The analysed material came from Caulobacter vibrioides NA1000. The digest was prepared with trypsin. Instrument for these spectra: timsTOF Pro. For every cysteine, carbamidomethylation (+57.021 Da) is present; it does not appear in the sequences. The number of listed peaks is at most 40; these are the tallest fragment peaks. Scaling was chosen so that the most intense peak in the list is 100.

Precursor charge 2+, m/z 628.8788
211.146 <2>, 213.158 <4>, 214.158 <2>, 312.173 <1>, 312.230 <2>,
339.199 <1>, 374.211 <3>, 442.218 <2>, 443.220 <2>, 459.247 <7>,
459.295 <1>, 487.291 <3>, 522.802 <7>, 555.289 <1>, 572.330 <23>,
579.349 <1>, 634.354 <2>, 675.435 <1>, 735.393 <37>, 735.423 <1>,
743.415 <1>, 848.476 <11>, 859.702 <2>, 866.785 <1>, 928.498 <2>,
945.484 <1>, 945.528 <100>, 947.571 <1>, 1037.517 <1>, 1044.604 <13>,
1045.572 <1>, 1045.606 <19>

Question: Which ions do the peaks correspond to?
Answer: 211.146 PI internal, 213.158 b2, 312.173 y2, 312.230 b3, 442.218 y3-17, 459.247 y3, 487.291 PIYI internal, 522.802 y8^2, 572.330 y4, 579.349 y9^2, 634.354 PIYIF internal, 735.393 y5, 848.476 y6, 928.498 y7-17, 945.528 y7, 1044.604 y8

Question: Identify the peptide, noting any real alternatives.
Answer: VIVPIYIFHR, high